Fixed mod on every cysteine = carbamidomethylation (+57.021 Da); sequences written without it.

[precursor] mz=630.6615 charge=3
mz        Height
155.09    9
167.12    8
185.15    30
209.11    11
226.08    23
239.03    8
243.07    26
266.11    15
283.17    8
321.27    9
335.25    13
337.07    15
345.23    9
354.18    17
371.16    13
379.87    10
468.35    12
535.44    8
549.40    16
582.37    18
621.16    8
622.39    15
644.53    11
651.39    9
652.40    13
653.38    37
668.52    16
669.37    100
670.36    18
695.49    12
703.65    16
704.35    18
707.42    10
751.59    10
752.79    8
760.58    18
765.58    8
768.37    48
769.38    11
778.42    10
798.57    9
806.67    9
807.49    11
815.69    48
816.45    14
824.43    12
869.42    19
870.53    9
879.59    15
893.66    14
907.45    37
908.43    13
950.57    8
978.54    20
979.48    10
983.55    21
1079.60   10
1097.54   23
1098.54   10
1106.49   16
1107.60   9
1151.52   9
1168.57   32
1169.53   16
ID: NQQITHANNTVSNFK(+8)R(+10) [99%]
Calculated mass: 1888.9623 Da
Precursor mass error: +0.2 ppm
Taxon: Homo sapiens
Neutral mass: 1888.963 Da
Order taken from the database: N1-Q2, I4-T5
Marked peaks:
mz,ion
167.12,y1-H2O
185.15,y1
226.08,b2-NH3
243.07,b2
321.27,y2
335.25,y5^2
371.16,b3
468.35,y3
549.40,y9^2
582.37,y4
651.39,y5-H2O
653.38,y11^2
669.37,y5
670.36,y5 M+1
704.35,b6-H2O or y12^2
760.58,y13^2
768.37,y6
769.38,y6 M+1
824.43,y14^2
869.42,y7
870.53,y7 M+1
907.45,b8
908.43,b8 M+1
983.55,y8
1079.60,y9-H2O
1097.54,y9
1098.54,y9 M+1
1168.57,y10
1169.53,y10 M+1

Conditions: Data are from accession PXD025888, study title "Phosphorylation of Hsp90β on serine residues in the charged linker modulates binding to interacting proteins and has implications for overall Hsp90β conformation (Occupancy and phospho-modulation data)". Source organism: Homo sapiens. Run on Orbitrap Fusion. Fragment tolerance: 0.5 m/z.